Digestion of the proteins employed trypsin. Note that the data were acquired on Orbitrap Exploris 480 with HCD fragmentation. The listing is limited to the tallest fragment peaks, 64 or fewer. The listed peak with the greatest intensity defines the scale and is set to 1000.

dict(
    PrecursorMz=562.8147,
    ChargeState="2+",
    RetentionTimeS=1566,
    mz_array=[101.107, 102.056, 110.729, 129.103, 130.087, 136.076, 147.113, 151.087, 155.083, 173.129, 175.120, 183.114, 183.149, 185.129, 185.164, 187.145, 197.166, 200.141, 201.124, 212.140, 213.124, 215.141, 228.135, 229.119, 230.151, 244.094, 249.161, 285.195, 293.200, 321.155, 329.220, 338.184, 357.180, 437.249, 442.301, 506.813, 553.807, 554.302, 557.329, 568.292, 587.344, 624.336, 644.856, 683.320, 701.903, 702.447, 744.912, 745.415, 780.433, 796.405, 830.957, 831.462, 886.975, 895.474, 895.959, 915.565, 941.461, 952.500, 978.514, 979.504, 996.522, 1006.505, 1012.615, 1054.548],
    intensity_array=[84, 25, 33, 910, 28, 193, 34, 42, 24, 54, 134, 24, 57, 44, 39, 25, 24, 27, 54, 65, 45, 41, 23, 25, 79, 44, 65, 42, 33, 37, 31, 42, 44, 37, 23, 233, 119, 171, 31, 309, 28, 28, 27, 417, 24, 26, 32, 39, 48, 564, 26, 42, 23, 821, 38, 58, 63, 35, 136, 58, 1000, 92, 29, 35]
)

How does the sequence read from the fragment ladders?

Precursor at m/z 562.8147 and 2+, hence neutral mass 1123.615 Da.

y ladder as read from the C-terminus, with water plus a proton (19.018) as the base:
y1 175.120: +156.102 = R
y2 338.184: +163.064 = Y
y3 437.249: +99.065 = V
y4 568.292: +131.043 = M
y5 683.320: +115.028 = D
y6 796.405: +113.085 = L/I
y7 895.474: +99.069 = V
y8 996.522: +101.048 = T
Gap between the last y ion and the whole peptide (MH+): 128.10 = K

b-ion ladder, read starting at the N-terminus, from a single proton (1.007):
b2 230.151: +229.144 = a gap, perhaps K + T
b3 329.220: +99.069 = V
b4 442.301: +113.081 = L/I
b5 557.329: +115.028 = D

Match: KTVLDMVYR, calculated mass 1123.606 Da. Note that the steps do not separate L from I.

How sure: 99%
Peak annotations:
a1	101.11
imm. Y	136.08
int. TV-28	173.13
y1	175.12
int. TV-18	183.11
int. TV	201.12
b2-18	212.14
b2-17	213.12
int. LD	229.12
b2	230.15
y2-17	321.16
b3	329.22
y2	338.18
y3	437.25
b4	442.30
prec-18^2	553.81
prec-17^2	554.30
b5	557.33
y4	568.29
y5	683.32
y6	796.41
y7	895.47
y8-18	978.51
y8-17	979.50
y8	996.52